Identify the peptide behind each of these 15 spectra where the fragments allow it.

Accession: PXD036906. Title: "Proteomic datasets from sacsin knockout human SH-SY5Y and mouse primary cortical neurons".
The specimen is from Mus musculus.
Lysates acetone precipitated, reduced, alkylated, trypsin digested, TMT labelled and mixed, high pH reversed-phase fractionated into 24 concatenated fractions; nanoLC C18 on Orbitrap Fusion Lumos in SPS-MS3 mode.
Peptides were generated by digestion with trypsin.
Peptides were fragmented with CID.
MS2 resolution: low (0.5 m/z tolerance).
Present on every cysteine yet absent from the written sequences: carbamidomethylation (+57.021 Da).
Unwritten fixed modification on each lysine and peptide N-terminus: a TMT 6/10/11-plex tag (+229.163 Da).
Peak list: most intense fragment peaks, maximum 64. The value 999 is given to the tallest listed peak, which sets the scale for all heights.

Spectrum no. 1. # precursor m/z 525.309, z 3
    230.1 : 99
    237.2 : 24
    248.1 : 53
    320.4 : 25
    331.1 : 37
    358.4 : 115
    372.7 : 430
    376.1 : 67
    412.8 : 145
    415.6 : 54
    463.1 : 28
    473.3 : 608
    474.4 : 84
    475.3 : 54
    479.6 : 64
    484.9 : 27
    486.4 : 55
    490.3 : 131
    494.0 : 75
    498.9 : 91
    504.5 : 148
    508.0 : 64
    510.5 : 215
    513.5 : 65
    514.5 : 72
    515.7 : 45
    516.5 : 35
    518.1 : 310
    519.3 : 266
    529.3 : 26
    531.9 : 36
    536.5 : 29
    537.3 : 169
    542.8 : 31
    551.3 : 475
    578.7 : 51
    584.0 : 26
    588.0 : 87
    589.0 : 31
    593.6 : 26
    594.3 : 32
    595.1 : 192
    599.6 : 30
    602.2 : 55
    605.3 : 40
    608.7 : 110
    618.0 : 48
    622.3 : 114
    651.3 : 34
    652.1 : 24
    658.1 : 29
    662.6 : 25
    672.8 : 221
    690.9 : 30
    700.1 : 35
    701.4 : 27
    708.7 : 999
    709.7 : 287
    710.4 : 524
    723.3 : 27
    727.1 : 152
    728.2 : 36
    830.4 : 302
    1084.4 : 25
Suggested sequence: TSGLRPMEPK (99%)
PTMs: only the fixed ones
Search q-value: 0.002
From protein: Glycylpeptide N-tetradecanoyltransferase 2 (Nmt2, O70311)
Residues whose order the peaks leave open: S2-L4, P6-E8
Interpreted peaks: y1+ = 376.1, y2+ = 473.3, y5+ = 830.4, y6++ = 494.0, y9++ = 622.3, b1+ = 331.1, b5++ = 372.7, b8++ = 551.3, y1-H2O+ or y4-H2O++ = 358.4, y2+ M+1 = 474.4

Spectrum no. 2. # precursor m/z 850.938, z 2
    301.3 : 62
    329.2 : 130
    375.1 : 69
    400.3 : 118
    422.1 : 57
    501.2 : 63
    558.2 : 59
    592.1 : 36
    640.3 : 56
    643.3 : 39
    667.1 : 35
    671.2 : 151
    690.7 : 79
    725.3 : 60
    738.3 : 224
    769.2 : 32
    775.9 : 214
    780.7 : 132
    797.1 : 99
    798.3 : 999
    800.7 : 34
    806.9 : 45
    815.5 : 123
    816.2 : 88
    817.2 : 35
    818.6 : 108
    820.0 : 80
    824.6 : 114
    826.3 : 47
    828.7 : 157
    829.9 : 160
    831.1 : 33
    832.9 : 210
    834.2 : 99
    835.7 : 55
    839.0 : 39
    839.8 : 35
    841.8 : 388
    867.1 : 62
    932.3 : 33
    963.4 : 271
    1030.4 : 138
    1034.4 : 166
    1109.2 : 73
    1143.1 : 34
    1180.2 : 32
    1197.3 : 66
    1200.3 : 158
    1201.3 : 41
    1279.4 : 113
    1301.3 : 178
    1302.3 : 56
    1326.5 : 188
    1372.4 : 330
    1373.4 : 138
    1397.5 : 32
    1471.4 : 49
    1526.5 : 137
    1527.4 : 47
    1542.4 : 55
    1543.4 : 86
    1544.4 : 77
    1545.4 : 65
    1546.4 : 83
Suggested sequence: VATGLYEAYEAER (99%)
PTMs: only the fixed ones
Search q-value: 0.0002
From protein: Coiled-coil domain-containing protein 177 (Ccdc177, Q3UHB8)
Residues whose order the peaks leave open: none
Interpreted peaks: y3+ = 375.1, y5+ = 667.1, y6+ = 738.3, y7+ = 867.1, y8+ = 1030.4, y10+ = 1200.3, y11+ = 1301.3, y12+ = 1372.4, b1+ = 329.2, b2+ = 400.3, b3+ = 501.2, b4+ = 558.2, b5+ = 671.2, b6+ = 834.2, b7+ = 963.4, b8+ = 1034.4, b9+ = 1197.3, b10+ = 1326.5, b11+ = 1397.5, b12+ = 1526.5, a1+ = 301.3, a5+ = 643.3, p-H2O++ = 841.8, y10+ M+1 = 1201.3, y11+ M+1 = 1302.3, y12+ M+1 = 1373.4, b12+ M+1 = 1527.4

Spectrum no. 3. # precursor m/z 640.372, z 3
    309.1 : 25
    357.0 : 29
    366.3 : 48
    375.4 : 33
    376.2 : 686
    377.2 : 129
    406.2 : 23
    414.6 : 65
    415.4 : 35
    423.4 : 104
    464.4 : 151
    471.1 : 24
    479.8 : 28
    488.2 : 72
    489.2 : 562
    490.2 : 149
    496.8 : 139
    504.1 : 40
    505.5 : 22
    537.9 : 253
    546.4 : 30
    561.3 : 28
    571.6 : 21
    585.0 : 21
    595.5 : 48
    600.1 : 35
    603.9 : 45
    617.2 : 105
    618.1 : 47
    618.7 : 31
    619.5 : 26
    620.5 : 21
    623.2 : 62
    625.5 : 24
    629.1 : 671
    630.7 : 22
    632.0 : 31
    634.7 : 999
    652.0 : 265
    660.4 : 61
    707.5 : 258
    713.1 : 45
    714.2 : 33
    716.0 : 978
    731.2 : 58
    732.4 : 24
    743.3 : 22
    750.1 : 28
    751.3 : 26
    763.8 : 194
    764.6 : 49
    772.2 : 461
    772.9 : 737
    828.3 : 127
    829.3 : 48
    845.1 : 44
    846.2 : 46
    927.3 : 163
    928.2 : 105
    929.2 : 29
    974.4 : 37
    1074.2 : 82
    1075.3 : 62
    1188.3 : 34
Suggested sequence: LQEIDVFNNQLK (99%)
PTMs: only the fixed ones
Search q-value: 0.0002
From protein: Intersectin-1 (Itsn1, Q9Z0R4)
Residues whose order the peaks leave open: L1-Q2
Interpreted peaks: y1+ = 376.2, y2+ = 489.2, y3+ = 617.2, y4+ = 731.2, y5++ = 423.4, y6++ = 496.8, y8++ = 603.9, y9++ = 660.4, b2+ = 471.1, b3+ = 600.1, b5+ = 828.3, b6+ = 927.3, b6++ = 464.4, b7+ = 1074.2, b7++ = 537.9, b9++ = 652.0, b10++ = 716.0, b11++ = 772.9, b11-H2O++ or b11-NH3++ = 763.8, y1+ M+1 = 377.2, y2+ M+1 = 490.2, y3+ M+1 = 618.1, y4+ M+1 = 732.4, b5+ M+1 = 829.3, b6+ M+1 = 928.2, b7+ M+1 = 1075.3

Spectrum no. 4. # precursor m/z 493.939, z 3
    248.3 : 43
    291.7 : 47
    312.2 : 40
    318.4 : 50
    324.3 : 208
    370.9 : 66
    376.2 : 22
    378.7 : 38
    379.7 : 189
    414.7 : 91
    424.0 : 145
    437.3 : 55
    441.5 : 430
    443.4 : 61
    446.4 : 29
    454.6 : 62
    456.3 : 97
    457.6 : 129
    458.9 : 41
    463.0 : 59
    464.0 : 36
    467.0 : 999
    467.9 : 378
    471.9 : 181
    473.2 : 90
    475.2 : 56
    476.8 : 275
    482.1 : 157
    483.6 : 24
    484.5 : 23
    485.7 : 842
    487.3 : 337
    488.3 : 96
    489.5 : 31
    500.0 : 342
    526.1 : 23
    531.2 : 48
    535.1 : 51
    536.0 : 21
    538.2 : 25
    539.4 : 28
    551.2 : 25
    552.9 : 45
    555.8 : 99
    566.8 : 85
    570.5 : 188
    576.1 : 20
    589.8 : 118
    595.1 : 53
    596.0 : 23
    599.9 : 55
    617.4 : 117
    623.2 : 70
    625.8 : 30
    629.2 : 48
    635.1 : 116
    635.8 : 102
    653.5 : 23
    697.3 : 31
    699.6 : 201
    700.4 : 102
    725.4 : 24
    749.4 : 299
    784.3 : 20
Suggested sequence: VTTPQEGYISR (90%)
PTMs: only the fixed ones
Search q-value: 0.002
From protein: Protein MON2 homolog (Mon2, Q80TL7)
Residues whose order the peaks leave open: V1-G7, Y8-R11
Interpreted peaks: y4+ = 538.2, b7++ = 471.9

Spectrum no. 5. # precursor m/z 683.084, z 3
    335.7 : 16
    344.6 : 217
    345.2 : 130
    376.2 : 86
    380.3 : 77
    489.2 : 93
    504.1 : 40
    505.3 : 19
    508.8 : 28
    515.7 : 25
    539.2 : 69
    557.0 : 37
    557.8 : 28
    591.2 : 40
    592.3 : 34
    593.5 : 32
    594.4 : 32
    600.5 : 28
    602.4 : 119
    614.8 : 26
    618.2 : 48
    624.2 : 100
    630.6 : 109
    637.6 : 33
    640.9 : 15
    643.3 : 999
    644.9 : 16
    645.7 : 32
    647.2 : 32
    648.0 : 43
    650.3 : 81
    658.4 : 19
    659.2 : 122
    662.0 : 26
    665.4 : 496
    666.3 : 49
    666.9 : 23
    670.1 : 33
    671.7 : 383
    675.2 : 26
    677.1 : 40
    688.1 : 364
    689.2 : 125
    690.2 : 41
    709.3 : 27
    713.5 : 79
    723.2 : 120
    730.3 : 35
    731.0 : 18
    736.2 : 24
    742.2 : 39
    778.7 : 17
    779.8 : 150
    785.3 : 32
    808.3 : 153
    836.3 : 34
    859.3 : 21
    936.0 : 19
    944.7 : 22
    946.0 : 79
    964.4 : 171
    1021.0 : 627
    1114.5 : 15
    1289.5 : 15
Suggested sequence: GKDEQSTLQLLK (90%)
PTMs: only the fixed ones
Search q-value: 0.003
From protein: Spectrin beta chain (Sptbn4, Q8VIE5)
Residues whose order the peaks leave open: G1-D3, E4-Q5, T7-L8
Interpreted peaks: y1+ = 376.2, y2+ = 489.2, y3+ = 602.4, y6+ = 944.7, b3++ = 380.3, b5++ = 508.8, b8++ = 659.2, b9++ = 723.2, b10++ = 779.8, y4-NH3+ = 713.5, b8-H2O++ = 650.3

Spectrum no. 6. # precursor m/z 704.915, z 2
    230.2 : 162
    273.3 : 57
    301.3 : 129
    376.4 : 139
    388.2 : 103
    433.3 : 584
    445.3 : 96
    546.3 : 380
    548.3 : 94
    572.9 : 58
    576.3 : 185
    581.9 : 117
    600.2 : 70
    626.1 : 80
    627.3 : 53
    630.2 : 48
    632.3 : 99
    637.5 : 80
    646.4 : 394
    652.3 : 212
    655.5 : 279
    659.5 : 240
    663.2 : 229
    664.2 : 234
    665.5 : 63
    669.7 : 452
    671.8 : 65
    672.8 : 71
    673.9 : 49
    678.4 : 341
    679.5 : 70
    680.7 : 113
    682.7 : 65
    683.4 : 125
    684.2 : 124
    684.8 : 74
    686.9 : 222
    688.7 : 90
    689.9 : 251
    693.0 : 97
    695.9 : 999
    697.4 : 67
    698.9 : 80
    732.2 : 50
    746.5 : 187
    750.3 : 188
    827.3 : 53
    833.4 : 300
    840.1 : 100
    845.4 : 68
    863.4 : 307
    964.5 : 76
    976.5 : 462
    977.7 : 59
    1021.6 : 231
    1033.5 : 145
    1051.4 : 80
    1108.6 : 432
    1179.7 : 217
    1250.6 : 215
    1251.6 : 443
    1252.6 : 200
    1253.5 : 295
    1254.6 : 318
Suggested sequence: ASGMSSLLGK (99%)
PTMs: only the fixed ones
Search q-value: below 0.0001
From protein: Craniofacial development protein 1 (Cfdp1, O88271)
Residues whose order the peaks leave open: none
Interpreted peaks: y1+ = 376.4, y2+ = 433.3, y3+ = 546.3, y4+ = 659.5, y5+ = 746.5, y6+ = 833.4, y7+ = 964.5, y8+ = 1021.6, y9+ = 1108.6, b1+ = 301.3, b2+ = 388.2, b3+ = 445.3, b4+ = 576.3, b5+ = 663.2, b6+ = 750.3, b7+ = 863.4, b8+ = 976.5, b9+ = 1033.5, b6-H2O+ = 732.2, b7-H2O+ = 845.4, a1+ = 273.3, a4+ = 548.3, p-H2O++ = 695.9

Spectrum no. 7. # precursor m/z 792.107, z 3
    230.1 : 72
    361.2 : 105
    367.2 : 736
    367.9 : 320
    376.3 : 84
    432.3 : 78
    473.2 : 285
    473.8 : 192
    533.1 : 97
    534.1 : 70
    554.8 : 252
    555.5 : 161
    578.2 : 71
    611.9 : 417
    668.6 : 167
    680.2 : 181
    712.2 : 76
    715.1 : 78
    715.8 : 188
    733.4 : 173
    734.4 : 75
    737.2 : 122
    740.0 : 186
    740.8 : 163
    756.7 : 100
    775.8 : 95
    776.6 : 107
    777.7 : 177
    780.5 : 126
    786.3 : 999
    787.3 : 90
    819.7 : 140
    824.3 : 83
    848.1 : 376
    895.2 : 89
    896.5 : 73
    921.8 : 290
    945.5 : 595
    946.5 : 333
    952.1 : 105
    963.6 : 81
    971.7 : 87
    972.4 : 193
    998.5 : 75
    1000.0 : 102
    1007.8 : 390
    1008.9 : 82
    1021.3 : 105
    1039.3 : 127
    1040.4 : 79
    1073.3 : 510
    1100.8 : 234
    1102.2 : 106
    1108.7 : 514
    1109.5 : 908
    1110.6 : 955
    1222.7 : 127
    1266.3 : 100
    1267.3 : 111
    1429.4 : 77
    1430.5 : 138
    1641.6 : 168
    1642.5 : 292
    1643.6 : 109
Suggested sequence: MATFGSAGSINYPDKK (99%)
PTMs: only the fixed ones
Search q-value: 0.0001
From protein: SLIT-ROBO Rho GTPase-activating protein 3 (Srgap3, Q812A2)
Residues whose order the peaks leave open: P13-D14
Interpreted peaks: y1+ = 376.3, y2+ = 733.4, y2++ = 367.2, y4+ = 945.5, y4++ = 473.2, y5+ = 1108.7, y5++ = 554.8, y6+ = 1222.7, y6++ = 611.9, y7++ = 668.6, y8++ = 712.2, y9++ = 740.8, y10++ = 775.8, y11++ = 819.7, y12++ = 848.1, y13++ = 921.8, y14++ = 972.4, y15++ = 1007.8, b1+ = 361.2, b2+ = 432.3, b3+ = 533.1, b4+ = 680.2, b5+ = 737.2, b6+ = 824.3, b7+ = 895.2, b8+ = 952.1, b9+ = 1039.3, b12+ = 1429.4, b12++ = 715.8, b14+ = 1641.6, b15++ = 1000.0, y15-H2O++ = 998.5, b9-H2O+ = 1021.3, p-H2O+++ = 786.3, y2+ M+1 = 734.4, y4+ M+1 = 946.5, b9+ M+1 = 1040.4

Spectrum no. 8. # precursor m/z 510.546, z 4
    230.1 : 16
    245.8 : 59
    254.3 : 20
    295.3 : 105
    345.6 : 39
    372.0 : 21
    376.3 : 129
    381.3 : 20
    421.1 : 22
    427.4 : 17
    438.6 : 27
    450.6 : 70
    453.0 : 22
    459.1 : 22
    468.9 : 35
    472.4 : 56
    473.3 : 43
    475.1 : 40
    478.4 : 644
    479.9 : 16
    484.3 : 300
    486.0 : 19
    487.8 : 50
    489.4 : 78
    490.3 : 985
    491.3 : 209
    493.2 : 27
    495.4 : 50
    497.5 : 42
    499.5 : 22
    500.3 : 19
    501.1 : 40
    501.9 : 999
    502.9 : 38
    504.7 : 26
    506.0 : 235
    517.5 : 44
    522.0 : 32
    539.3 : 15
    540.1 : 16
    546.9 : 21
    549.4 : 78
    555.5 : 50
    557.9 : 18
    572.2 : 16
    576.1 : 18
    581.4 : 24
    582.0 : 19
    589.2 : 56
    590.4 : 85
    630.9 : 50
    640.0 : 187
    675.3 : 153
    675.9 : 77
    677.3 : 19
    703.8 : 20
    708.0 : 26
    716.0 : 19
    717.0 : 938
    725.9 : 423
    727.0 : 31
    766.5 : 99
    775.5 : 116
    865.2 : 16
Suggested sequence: NDVLAHQATVATVNK (99%)
PTMs: only the fixed ones
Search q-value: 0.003
From protein: Microtubule-actin cross-linking factor 1, isoforms 6/7 (Macf1, Q69ZZ9)
Residues whose order the peaks leave open: N1-D2, V3-T9
Interpreted peaks: y1+ = 376.3, y2+ = 490.3, y3+ = 589.2, y3++ = 295.3, b2+ = 459.1, b9++ = 590.4, b10++ = 640.0, b11++ = 675.3, b12++ = 725.9, b13++ = 775.5, b12-H2O++ = 717.0, b13-H2O++ = 766.5, p-H2O++++ = 506.0, y2+ M+1 = 491.3

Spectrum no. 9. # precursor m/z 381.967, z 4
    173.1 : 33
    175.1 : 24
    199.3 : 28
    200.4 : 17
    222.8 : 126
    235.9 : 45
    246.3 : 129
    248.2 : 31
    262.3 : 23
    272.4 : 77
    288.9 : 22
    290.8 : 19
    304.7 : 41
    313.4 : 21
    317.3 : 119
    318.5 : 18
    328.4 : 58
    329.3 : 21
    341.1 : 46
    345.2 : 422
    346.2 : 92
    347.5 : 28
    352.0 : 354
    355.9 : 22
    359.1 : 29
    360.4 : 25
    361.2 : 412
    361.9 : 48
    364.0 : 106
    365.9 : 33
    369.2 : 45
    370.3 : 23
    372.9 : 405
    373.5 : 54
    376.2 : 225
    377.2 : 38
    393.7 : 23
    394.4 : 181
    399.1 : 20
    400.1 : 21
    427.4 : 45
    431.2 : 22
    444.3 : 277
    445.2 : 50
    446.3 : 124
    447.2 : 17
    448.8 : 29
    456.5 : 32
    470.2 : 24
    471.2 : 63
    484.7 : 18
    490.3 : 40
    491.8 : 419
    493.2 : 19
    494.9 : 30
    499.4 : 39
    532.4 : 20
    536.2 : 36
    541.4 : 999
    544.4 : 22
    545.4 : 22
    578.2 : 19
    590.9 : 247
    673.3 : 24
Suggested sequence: RDEHSGAVVVAR (99%)
PTMs: only the fixed ones
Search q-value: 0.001
From protein: MAGUK p55 subfamily member 3 (Mpp3, O88910)
Residues whose order the peaks leave open: R1-A7
Interpreted peaks: y1+ = 175.1, y2+ = 246.3, y3+ = 345.2, y4+ = 444.3, y4++ = 222.8, b7++ = 491.8, b8++ = 541.4, b8+++ = 361.2, b9++ = 590.9, b9+++ = 394.4, y4+ M+1 = 445.2

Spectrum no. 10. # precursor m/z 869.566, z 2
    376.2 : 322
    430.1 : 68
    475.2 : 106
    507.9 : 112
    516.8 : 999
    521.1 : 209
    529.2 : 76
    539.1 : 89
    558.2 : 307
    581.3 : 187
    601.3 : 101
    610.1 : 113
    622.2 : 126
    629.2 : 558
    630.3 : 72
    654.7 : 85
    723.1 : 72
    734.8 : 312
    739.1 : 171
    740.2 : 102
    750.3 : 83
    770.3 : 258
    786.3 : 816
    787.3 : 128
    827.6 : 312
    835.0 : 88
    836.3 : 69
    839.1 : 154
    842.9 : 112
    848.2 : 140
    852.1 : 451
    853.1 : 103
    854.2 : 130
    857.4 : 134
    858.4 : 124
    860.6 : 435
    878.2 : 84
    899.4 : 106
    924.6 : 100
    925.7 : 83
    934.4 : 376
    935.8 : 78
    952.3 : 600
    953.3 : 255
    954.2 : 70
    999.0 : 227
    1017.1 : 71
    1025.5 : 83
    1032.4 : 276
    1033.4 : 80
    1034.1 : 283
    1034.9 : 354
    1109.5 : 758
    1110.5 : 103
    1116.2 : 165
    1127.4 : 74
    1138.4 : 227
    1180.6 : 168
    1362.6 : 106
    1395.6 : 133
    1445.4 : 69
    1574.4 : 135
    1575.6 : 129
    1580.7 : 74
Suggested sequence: LSQAPLLPSLLK (99%)
PTMs: only the fixed ones
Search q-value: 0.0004
From protein: Hamartin (Tsc1, Q9EP53)
Residues whose order the peaks leave open: P5-L6, P8-L11
Interpreted peaks: y1+ = 376.2, y5+ = 786.3, y6+ = 899.4, y8+ = 1109.5, y9+ = 1180.6, y10++ = 654.7, y11+ = 1395.6, b2+ = 430.1, b3+ = 558.2, b4+ = 629.2, b6+ = 839.1, b7+ = 952.3, b11+ = 1362.6, b7-H2O+ = 934.4, b8-NH3+ = 1032.4, a4+ = 601.3, p-H2O++ = 860.6, b4+ M+1 = 630.3, y5+ M+1 = 787.3, b7+ M+1 = 953.3, b8-NH3+ M+1 = 1033.4, y8+ M+1 = 1110.5

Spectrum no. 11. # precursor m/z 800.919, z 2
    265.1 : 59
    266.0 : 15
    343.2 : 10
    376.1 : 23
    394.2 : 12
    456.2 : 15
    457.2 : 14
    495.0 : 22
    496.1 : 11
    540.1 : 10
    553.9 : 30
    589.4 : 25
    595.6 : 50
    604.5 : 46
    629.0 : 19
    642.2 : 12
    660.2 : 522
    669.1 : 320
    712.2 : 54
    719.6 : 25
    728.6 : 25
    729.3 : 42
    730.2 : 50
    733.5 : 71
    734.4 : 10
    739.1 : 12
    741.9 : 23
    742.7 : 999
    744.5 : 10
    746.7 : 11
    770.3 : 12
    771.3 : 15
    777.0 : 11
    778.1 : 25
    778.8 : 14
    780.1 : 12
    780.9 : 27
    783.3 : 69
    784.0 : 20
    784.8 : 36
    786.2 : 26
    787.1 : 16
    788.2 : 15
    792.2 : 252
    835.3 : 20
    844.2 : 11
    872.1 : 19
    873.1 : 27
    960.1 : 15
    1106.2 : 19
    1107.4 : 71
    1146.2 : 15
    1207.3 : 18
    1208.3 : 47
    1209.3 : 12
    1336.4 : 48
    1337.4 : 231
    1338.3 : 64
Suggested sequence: LISSVDDFTEFV (90%)
PTMs: only the fixed ones
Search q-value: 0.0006
Residues whose order the peaks leave open: L1-V5, D6-F8, T9-E10, F11-V12
Interpreted peaks: y2+ = 265.1, y4+ = 495.0, b5+ = 729.3, b10+ = 1336.4, y3-H2O+ = 376.1

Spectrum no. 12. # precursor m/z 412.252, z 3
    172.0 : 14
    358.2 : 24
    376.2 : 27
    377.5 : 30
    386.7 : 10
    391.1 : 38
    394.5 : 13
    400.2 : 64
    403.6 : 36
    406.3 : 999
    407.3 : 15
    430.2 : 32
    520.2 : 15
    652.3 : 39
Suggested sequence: ISSPTGSK (90%)
PTMs: only the fixed ones
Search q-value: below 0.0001
From protein: Prohibitin-2 (Phb2, O35129)
Residues whose order the peaks leave open: I1-S2, S3-S7
Interpreted peaks: y1+ = 376.2, y6++ = 403.6, p-H2O+++ = 406.3

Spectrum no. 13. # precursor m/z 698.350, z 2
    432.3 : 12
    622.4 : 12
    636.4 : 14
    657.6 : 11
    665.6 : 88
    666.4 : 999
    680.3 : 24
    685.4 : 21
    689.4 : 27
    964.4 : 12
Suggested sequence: M(ox)MQAQEAVSR (55%) or MM(ox)QAQEAVSR (35%)
Same sequence; the site is what is uncertain.
Interpreted peaks (top candidate): y4+ = 432.3, b6+ = 964.4

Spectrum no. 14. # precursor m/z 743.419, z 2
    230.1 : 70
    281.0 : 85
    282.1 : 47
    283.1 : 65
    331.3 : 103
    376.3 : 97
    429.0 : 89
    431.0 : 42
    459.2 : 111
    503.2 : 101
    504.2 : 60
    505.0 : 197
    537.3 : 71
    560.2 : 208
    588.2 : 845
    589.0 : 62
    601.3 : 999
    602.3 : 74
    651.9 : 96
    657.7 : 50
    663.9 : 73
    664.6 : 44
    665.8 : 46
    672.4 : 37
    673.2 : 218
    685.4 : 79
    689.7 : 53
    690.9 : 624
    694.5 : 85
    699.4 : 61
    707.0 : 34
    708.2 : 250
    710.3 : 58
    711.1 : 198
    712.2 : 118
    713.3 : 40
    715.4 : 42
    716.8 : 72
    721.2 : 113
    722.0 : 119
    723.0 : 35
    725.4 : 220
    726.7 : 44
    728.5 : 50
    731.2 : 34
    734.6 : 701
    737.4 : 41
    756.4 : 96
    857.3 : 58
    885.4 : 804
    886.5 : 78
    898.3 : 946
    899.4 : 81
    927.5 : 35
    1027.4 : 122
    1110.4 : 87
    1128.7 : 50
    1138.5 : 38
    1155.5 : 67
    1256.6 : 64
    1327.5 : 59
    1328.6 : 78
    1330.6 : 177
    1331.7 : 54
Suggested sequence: TQEPAEPQK (99%)
PTMs: only the fixed ones
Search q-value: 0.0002
From protein: Microtubule-associated protein 1A (Map1a, Q9QYR6)
Residues whose order the peaks leave open: P7-Q8
Interpreted peaks: y1+ = 376.3, y3+ = 601.3, y6+ = 898.3, y7+ = 1027.4, y8+ = 1155.5, b1+ = 331.3, b2+ = 459.2, b3+ = 588.2, b4+ = 685.4, b5+ = 756.4, b6+ = 885.4, b8+ = 1110.4, y8-NH3+ = 1138.5, a3+ = 560.2, a6+ = 857.3, p-H2O++ = 734.6, b3+ M+1 = 589.0, y3+ M+1 = 602.3, b6+ M+1 = 886.5, y6+ M+1 = 899.4

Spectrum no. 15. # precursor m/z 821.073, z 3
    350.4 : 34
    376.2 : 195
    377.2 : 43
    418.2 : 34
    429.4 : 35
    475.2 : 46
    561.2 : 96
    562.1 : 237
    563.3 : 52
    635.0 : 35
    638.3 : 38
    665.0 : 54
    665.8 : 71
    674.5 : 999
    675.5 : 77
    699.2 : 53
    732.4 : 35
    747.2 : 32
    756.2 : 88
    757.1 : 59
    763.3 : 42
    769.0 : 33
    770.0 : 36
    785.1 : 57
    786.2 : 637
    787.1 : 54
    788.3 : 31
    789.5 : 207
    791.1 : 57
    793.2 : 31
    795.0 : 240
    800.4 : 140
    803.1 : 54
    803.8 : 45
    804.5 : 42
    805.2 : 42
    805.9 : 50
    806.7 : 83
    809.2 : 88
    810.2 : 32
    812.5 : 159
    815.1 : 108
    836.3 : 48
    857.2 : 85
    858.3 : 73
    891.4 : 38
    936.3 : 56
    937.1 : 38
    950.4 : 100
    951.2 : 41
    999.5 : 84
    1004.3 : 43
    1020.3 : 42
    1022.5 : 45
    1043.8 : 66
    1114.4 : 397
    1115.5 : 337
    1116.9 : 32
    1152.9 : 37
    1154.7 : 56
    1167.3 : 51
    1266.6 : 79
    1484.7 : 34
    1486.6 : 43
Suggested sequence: STPYSAYDPETYTGHWK (99%)
PTMs: only the fixed ones
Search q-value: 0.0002
From protein: tRNA (uracil-5-)-methyltransferase homolog A (Trmt2a, Q8BNV1)
Residues whose order the peaks leave open: S1-T2, P3-A6, P9-E10
Interpreted peaks: y1+ = 376.2, y2+ = 562.1, y3+ = 699.2, y4+ = 756.2, y5+ = 857.2, y6+ = 1020.3, y7++ = 561.2, y9++ = 674.5, y15++ = 1022.5, b2+ = 418.2, b6+ = 836.3, b7+ = 999.5, b8+ = 1114.4, b15++ = 950.4, b5-H2O+ = 747.2, p-H2O+++ = 815.1, y1+ M+1 = 377.2, y2+ M+1 = 563.3, b8+ M+1 = 1115.5